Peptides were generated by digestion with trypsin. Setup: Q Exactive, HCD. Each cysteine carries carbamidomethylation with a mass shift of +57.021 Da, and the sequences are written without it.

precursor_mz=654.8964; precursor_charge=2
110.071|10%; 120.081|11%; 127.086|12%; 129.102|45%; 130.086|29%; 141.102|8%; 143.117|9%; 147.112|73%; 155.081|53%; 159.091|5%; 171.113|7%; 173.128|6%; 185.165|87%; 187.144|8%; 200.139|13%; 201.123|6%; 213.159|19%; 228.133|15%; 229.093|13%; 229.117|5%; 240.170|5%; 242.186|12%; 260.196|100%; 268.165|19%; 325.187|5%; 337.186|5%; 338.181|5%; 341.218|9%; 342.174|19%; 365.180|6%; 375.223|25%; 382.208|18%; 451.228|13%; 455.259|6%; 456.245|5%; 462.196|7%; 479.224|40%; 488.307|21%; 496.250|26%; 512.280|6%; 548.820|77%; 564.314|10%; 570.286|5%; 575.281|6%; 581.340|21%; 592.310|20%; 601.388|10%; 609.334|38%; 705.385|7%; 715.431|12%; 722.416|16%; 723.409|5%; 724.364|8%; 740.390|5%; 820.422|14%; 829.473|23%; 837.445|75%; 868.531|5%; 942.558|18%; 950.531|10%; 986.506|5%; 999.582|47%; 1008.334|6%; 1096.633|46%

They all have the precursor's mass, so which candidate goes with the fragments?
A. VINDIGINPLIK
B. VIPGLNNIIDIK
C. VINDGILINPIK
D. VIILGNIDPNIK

Final answer: B, VIPGLNNIIDIK. Matched b and y ion counts: 5 for A, 12 for B, 5 for C and 5 for D.

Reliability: 99%
Annotated peaks: 260.196 y2 | 185.165 a2 | 548.820 y10^2 | 147.112 y1 | 155.081 PG internal | 999.582 y9 | 1096.633 y10 | 129.102 y1-H2O | 609.334 PGLNNI internal | 130.086 y1-NH3 | 496.250 PGLNN internal | 375.223 y3 | 829.473 y7 | 488.307 y4 | 213.159 b2 | 342.174 LNN internal | 268.165 IPG internal | 382.208 PGLN internal | 942.558 y8 | 228.133 LN internal | 229.093 NN internal | 200.139 LN-CO internal | 127.086 PG-CO internal | 715.431 y6 | 242.186 y2-H2O | 601.388 y5 | 143.117 GL-CO internal | 341.218 NII internal | 171.113 GL internal | 201.123 ID-CO internal | 455.259 LNNI internal | 229.117 ID internal | 456.245 NIID internal